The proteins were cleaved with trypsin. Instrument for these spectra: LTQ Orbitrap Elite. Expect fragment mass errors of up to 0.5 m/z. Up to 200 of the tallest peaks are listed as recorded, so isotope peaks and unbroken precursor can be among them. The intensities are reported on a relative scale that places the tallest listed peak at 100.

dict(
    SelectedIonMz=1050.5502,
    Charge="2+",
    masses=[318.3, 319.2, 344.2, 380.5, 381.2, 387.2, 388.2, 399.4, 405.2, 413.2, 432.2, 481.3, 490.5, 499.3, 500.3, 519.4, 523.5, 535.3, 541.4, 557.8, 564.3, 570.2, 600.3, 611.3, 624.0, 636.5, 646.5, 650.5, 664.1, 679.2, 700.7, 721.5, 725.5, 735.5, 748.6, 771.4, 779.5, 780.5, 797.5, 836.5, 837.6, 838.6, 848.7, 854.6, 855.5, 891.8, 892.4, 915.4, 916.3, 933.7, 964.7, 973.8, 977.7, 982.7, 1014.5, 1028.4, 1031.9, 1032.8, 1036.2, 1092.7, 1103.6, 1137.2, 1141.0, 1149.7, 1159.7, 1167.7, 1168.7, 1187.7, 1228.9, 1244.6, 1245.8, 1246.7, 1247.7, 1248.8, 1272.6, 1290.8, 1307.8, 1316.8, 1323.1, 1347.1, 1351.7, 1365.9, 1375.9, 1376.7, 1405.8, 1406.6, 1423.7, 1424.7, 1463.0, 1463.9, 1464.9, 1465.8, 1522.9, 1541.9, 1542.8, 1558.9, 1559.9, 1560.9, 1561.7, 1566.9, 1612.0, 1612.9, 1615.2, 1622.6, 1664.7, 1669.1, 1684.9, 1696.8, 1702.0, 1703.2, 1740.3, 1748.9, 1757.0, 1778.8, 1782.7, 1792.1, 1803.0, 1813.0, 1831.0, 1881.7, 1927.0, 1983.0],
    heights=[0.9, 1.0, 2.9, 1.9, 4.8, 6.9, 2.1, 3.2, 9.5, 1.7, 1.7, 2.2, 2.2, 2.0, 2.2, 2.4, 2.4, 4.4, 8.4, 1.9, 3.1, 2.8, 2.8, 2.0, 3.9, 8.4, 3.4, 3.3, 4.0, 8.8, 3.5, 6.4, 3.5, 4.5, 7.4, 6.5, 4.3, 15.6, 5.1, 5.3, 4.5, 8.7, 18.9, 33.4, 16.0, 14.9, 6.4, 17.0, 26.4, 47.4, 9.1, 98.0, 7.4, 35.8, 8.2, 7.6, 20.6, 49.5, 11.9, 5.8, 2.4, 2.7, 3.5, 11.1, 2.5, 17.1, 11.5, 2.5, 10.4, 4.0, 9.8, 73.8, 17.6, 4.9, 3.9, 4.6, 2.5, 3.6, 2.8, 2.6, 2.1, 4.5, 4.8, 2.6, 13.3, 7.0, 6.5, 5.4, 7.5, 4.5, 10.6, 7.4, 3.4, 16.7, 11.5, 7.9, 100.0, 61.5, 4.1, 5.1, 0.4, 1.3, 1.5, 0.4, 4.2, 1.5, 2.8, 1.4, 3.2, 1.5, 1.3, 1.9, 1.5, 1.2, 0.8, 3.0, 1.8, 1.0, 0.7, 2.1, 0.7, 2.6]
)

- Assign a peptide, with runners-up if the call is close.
  FGLSK[Label:13C(6)15N(2)]PSEPSEPTVTK[Label:13C(6)15N(2)]EDK[Label:13C(6)15N(2)]
Confidence in the match: near certain

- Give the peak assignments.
  1559.9  y14+
973.8  b18++
1246.7  y11+
1560.9  y14+ isotope
933.7  y8+
854.6  b8+
916.3  b17++
848.7  y15++
1167.7  b11+
1541.9  y14-H2O+
855.5  b8+ isotope
780.5  y14++
1168.7  b11+ isotope
1149.7  y10+ or b11-H2O+
1464.9  b14+
405.2  b4+
964.7  b18-H2O++
541.4  b5+
636.5  y5+
1465.8  b14+ isotope
387.2  b4-H2O+
1375.9  y12+
735.5  y6+
1365.9  b13+
535.3  y4+
725.5  b7+
1702.0  b16+
399.4  y3+
1684.9  b16-NH3+
1376.7  y12+ isotope
523.5  b5-H2O+
388.2  b4-H2O+ isotope
1703.2  b16+ isotope
1813.0  b17-H2O+
318.3  b3+
1831.0  b17+